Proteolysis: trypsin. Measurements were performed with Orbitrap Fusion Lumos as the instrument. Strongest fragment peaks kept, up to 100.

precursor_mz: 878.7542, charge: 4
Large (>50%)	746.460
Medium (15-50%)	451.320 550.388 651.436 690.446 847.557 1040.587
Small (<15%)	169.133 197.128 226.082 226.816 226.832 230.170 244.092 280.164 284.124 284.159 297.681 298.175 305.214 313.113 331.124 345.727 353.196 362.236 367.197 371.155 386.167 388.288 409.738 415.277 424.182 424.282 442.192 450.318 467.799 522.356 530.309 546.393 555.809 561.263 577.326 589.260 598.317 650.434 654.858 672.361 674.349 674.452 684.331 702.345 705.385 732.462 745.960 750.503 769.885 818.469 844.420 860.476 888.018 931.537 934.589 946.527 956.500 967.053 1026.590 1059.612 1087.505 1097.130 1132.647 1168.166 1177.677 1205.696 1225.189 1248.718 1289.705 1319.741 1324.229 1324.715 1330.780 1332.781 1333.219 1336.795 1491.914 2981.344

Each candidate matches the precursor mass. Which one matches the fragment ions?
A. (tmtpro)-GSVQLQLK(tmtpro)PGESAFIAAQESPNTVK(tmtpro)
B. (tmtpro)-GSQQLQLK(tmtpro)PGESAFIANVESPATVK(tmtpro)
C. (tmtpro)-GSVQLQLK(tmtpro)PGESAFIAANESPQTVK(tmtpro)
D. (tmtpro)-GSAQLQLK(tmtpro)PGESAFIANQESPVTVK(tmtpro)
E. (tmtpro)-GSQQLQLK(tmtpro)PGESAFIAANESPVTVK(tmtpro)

E

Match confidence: 99%
Labelled peaks:
746.46 → b8++
451.32 → y1
847.56 → y5
651.44 → y3
1040.59 → b14++
550.39 → y2
967.05 → b13++
1097.13 → b15++
424.28 → y5++
934.59 → y6
705.39 → b4
1132.65 → b16++
589.26 → int. PGESAF
750.50 → y4
1491.91 → b8
888.02 → b11++
169.13 → int. PV-CO
946.53 → b6
818.47 → b5
1059.61 → b7
280.16 → int. PVT-H2O
931.54 → b12++
197.13 → int. PV
1168.17 → b17++
305.21 → intact tag
284.12 → int. PGE
577.33 → b3
244.09 → int. NE
298.18 → int. PVT
860.48 → y14-H2O++
442.19 → int. PGESA
1289.71 → b19++
546.39 → int. LK(tmtpro)
674.45 → int. QLK(tmtpro)
1177.68 → y8
467.80 → y6++
371.16 → int. PGES
1324.72 → b20-NH3++
415.28 → y5-H2O++
1319.74 → y10
1333.22 → b20++
1225.19 → b18++
331.12 → int. NES
284.16 → int. SPV
386.17 → int. AANE
1248.72 → y9
313.11 → int. NES-H2O
226.08 → int. NE-H2O
362.24 → b1
1324.23 → b20-H2O++